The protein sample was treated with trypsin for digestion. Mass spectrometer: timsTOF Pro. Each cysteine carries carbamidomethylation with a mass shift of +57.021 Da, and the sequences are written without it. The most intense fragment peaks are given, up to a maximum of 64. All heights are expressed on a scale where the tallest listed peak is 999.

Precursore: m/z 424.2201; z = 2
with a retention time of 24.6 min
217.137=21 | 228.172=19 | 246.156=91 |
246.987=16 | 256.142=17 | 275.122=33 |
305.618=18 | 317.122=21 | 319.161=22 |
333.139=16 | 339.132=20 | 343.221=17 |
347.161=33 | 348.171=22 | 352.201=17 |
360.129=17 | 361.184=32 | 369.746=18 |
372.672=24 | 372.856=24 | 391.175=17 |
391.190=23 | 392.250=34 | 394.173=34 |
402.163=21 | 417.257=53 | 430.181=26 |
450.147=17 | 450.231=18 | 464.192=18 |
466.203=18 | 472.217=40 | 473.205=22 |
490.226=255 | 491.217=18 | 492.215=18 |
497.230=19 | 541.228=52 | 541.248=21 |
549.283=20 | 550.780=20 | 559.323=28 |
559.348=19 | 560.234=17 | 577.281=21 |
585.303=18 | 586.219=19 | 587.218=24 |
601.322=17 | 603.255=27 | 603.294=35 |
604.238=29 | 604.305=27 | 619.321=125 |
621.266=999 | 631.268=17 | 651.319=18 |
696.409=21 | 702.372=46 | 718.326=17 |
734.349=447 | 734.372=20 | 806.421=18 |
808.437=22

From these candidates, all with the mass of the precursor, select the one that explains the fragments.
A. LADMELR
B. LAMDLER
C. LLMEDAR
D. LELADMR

Final answer: C, LLMEDAR. Matching b and y ions: 2 for A, 1 for B, 5 for C and 2 for D.

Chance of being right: 0.99
Interpreted peaks: 246.156 y2; 361.184 y3; 472.217 y4-H2O; 490.226 y4; 603.255 y5-H2O; 604.238 y5-NH3; 621.266 y5; 734.349 y6